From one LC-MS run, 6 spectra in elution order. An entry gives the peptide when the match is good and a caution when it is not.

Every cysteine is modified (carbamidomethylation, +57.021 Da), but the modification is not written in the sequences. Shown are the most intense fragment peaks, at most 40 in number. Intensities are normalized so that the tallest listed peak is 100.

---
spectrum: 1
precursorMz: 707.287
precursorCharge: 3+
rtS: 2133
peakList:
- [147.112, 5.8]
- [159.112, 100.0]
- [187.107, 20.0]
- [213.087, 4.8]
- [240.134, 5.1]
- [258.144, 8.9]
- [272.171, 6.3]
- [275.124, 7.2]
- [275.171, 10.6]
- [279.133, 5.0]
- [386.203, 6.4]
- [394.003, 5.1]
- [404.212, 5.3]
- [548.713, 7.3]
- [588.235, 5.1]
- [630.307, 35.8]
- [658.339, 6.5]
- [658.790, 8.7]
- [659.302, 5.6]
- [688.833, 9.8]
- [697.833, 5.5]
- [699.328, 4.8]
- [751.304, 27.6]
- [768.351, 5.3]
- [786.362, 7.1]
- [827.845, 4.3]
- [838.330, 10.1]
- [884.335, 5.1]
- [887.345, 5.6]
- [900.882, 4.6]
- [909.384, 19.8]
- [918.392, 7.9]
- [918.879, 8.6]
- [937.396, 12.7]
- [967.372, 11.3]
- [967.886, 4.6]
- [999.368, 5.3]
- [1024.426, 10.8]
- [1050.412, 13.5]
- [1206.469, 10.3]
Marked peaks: {"y1 +K": 147.112, "y2 +Q": 275.171, "y3 +E": 404.212, "y5 +PE": 630.307, "y7 +SS(ph)": 884.335, "y8 +D": 999.368, "y9(2+) +P": 548.713, "y17(2+)": 967.372, "b2 +SV": 187.107, "b9": 937.396, "b10 +S": 1024.426, "y2-NH3": 258.144, "y3-H2O": 386.203, "y6-H3PO4": 699.328, "y7-H3PO4": 786.362, "y17-H3PO4(2+)": 918.392, "a2": 159.112, "PD internal": 213.087}
What it could be: {"SVYSDRGGDSPDSS(ph)PEEQK": 0.90, "SVYSDRGGDSPDS(ph)SPEEQK": 0.10}
Formula: C82H127N24O40P
Neutral mass: 2118.839 Da
Order not shown by the fragments: S1-V2, Y3-D9, S13-S14, P15-E16

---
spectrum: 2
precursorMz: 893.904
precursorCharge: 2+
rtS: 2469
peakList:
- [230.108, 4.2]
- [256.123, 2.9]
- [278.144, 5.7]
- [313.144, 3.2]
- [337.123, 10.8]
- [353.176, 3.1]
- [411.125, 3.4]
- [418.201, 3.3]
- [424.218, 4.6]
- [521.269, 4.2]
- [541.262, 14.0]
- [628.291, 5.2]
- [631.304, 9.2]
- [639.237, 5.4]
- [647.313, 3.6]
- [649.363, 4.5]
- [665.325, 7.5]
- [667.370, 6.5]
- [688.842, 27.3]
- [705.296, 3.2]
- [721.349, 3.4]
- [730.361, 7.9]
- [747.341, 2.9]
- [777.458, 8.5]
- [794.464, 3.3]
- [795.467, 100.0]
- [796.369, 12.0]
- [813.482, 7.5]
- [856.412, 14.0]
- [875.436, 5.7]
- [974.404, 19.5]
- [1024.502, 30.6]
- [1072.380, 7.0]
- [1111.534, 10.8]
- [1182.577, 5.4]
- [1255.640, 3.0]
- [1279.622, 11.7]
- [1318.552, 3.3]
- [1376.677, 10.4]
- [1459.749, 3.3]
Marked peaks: {"y5": 631.304, "y7 +PQ": 856.412, "y9 +PA": 1024.502, "y10 +S": 1111.534, "y11 +A": 1182.577, "y12 +P": 1279.622, "y13 +P": 1376.677, "y13(2+)": 688.842, "b3 +TQT(ph)": 411.125, "y14-H3PO4(2+)": 730.361, "b7-H3PO4": 665.325, "PQPT internal": 424.218, "PPASPA internal": 521.269}
What it could be: {"TQT(ph)PPASPAPQPTEER": 0.98}
Formula: C72H116N21O30P
Neutral mass: 1785.793 Da
Order not shown by the fragments: T1-T3, P8-A9, P10-Q11, P12-R16

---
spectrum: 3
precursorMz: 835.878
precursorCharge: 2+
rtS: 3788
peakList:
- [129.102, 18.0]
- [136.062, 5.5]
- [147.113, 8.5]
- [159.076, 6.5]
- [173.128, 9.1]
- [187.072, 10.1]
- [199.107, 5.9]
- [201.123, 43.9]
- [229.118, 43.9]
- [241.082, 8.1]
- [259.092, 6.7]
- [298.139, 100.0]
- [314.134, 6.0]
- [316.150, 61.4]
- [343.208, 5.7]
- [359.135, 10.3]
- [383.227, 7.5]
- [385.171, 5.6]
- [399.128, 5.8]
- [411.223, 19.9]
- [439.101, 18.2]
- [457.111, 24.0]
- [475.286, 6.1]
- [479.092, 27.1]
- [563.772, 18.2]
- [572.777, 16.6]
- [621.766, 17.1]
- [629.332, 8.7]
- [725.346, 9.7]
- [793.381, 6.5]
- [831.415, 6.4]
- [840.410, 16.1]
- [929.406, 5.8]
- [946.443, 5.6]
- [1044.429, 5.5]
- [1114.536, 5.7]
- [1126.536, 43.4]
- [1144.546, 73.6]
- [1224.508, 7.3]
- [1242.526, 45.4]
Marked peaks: {"y1 +K": 147.113, "y4 +KAE": 475.286, "y9": 1044.429, "y11 +PT": 1242.526, "y11(2+)": 621.766, "b2 +DL": 229.118, "b3 +S": 316.150, "y1-H2O": 129.102, "y8-H3PO4": 831.415, "y9-H3PO4": 946.443, "y11-H3PO4": 1144.546, "y11-H2O": 1224.508, "y11-H3PO4(2+)": 572.777, "b3-H2O": 298.139, "b4-H2O": 411.223, "a2": 201.123, "AS internal": 159.076, "DA internal": 187.072, "PT internal": 199.107, "PTD internal": 314.134, "PTDA internal": 385.171}
What it could be: {"DLSIPTDASS(ph)EKAEK": 0.55, "DLSIPTDAS(ph)SEKAEK": 0.40}
Neutral mass: 1669.741 Da

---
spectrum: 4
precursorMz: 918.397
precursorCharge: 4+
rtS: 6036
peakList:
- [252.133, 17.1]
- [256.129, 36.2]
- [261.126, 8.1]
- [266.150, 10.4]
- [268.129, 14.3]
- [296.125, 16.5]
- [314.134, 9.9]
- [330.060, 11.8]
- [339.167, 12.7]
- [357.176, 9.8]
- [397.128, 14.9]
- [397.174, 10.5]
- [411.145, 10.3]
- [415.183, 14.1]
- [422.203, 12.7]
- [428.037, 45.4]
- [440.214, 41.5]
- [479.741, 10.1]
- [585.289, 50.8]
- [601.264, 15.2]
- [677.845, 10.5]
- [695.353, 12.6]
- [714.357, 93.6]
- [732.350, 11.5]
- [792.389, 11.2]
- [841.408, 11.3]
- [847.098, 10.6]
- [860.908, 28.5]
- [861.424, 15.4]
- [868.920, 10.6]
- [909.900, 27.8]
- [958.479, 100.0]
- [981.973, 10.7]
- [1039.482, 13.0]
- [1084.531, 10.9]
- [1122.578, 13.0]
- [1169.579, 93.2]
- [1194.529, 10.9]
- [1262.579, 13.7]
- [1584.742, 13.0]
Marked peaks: {"y6": 714.357, "y7 +F": 861.424, "y8 +P": 958.479, "y8(2+)": 479.741, "y10 +PN": 1169.579, "y10(2+)": 585.289, "b3 +SPA": 256.129, "b4 +T": 357.176, "y23-H3PO4(2+)": 1262.579, "b4-H2O": 339.167, "b5-H2O": 440.214, "TPD-H2O internal": 296.125, "TPD internal": 314.134, "TTPD internal": 415.183}
What it could be: {"SPATTPDTT(ph)PARTPTDEST(ph)PTSEPNPFPFHEGK": 0.10, "SPATTPDTT(ph)PART(ph)PTDESTPTSEPNPFPFHEGK": 0.10, "SPATTPDTT(ph)PARTPTDES(ph)TPTSEPNPFPFHEGK": 0.05, "SPATTPDTTPART(ph)PTDEST(ph)PTSEPNPFPFHEGK": 0.05}
Neutral mass: 3669.559 Da

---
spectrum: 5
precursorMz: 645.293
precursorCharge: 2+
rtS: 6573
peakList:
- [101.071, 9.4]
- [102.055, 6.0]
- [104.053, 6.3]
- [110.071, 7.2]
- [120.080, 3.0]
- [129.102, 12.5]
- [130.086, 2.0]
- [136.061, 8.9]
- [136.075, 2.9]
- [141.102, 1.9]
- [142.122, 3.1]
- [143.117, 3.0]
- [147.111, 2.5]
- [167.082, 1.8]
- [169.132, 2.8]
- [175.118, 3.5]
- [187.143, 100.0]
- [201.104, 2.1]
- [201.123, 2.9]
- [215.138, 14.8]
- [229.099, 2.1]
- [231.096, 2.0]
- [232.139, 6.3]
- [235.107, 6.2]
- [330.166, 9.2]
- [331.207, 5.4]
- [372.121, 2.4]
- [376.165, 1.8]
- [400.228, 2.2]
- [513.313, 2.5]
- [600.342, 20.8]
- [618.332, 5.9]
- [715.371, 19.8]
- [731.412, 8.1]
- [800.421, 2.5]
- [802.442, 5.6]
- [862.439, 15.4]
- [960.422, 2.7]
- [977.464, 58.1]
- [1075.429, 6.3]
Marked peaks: {"y1 +R": 175.118, "y2 +G": 232.139, "y3 +V": 331.207, "y8": 960.422, "b2 +TI": 215.138, "b3 +D": 330.166, "y4-H3PO4": 400.228, "y5-H3PO4": 513.313, "y6-H3PO4": 600.342, "y7-H3PO4": 715.371, "y8-H3PO4": 862.439, "y9-H3PO4": 977.464, "a2": 187.143, "SL internal": 201.123, "Imm-F": 120.080}
What it could be: {"TIDFDSLS(ph)VGR": 0.90, "TIDFDS(ph)LSVGR": 0.10}
Formula: C52H85N14O22P
Neutral mass: 1288.571 Da
Order not shown by the fragments: T1-I2, F4-S8

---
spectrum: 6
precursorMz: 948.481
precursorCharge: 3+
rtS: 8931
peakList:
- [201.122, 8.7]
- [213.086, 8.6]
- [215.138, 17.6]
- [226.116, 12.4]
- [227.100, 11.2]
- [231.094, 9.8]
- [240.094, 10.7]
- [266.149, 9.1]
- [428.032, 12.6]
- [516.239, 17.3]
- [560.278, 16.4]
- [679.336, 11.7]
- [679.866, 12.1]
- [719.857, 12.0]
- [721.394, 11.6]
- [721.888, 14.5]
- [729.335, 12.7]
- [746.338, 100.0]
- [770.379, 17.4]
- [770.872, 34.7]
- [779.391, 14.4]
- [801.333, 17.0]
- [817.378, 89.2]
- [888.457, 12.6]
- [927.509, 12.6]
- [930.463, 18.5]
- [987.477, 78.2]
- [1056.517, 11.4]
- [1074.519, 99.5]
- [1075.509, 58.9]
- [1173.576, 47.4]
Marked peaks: {"y4": 560.278, "y6 +GE": 746.338, "y7 +A": 817.378, "y8 +I": 930.463, "y9 +G": 987.477, "y10 +S": 1074.519, "y11 +V": 1173.576, "b2 +TI": 215.138, "b15(2+)": 779.391, "y10-H2O": 1056.517, "b14-H3PO4(2+)": 679.866, "b14-H2O(2+)": 719.857, "b15-H2O(2+)": 770.379, "b15-NH3(2+)": 770.872}
What it could be: {"TIEGLRS(ph)PPPSGIATLVSGIAGEEQQR": 0.75, "TIEGLRSPPPS(ph)GIATLVSGIAGEEQQR": 0.10}
Neutral mass: 2842.421 Da

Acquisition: The study covers Macaca mulatta and Rattus norvegicus. Conditions of this sample: material: dorsolateral prefrontal cortex; time: 7 years of age; age group: young; extract: heat-stable fraction, TiO2 phosphopeptide enrichment. For digestion, trypsin was used. Spectra from Q Exactive.